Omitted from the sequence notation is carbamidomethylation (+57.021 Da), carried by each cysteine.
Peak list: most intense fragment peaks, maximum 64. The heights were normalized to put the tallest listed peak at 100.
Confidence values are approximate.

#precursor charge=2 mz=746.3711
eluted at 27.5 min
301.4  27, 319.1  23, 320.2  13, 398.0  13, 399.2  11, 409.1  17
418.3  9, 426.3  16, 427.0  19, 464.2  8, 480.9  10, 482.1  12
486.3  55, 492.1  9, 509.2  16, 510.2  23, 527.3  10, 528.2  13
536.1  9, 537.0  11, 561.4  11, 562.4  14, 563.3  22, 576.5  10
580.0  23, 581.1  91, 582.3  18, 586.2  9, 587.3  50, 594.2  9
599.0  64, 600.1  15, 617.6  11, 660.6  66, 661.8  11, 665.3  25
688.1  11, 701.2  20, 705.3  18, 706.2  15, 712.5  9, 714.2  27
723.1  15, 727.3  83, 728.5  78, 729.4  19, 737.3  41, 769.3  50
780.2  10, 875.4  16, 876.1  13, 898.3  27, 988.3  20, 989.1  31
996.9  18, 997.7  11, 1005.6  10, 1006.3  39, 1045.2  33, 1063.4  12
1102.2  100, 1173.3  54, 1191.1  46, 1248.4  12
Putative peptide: GNFAGM[Oxidation]EGLLGQGPK (prob. 0.99)
Formula: C64H102N18O21S; Calculated mass: 1490.7188 Da; Mass error: +6.0 ppm; Explained intensity: 53%; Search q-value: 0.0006; Species: Trichococcus patagoniensis
Annotated peaks: b3 (319.1); y5 (486.3); y6-H2O (581.1); y6-H2O 13C (582.3); y12²⁺ (587.3); b6 (594.2); y6 (599.0); y6 13C (600.1); y13²⁺ (660.6); b7 (723.1); precursor-H2O²⁺ (737.3); y8 (769.3); b8 (780.2); y9 (898.3); b10-H2O (988.3); b10 (1006.3); y10 (1045.2); b11 (1063.4); y11 (1102.2); y12 (1173.3); b12 (1191.1); b13 (1248.4)

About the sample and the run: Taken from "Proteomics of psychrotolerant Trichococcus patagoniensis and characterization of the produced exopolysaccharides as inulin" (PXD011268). Sample from Trichococcus patagoniensis. Experimental condition: strain: DSM 18806T; material: cells; treatment: growth at 0 °C; extract: French press lysate, in-gel tryptic digest; fraction: gel slice c. Protease: trypsin. Instrument: LTQ Orbitrap (fragmentation by CID). Fragment tolerance: 0.5 m/z.